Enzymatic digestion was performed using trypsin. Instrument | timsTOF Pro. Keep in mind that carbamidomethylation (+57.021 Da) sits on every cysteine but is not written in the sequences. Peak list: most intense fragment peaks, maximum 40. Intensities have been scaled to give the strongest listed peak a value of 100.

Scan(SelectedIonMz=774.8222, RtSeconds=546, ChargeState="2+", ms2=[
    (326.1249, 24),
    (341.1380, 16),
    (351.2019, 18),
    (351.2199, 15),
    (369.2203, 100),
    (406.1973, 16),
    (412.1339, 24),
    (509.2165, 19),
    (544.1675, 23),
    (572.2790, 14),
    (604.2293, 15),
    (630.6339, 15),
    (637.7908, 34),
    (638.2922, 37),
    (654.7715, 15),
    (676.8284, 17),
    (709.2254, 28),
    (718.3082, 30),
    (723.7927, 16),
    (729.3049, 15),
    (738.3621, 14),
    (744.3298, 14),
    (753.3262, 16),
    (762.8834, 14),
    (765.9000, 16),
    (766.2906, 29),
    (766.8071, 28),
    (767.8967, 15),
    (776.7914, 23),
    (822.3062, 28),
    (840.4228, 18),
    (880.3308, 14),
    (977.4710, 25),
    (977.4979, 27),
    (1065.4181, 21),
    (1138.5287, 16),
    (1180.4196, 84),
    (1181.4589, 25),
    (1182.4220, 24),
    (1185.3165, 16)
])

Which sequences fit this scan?
NCHCHIGWDPPR (firm, 99%)

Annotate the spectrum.
369.2203 y3 | 840.4228 y7 | 977.4979 y8 | 637.7908 y10^2 | 412.1339 b3 | 709.2254 b5 | 822.3062 b6 | 1065.4181 b8 | 1180.4196 b9 | 638.2922 y10^2 isotope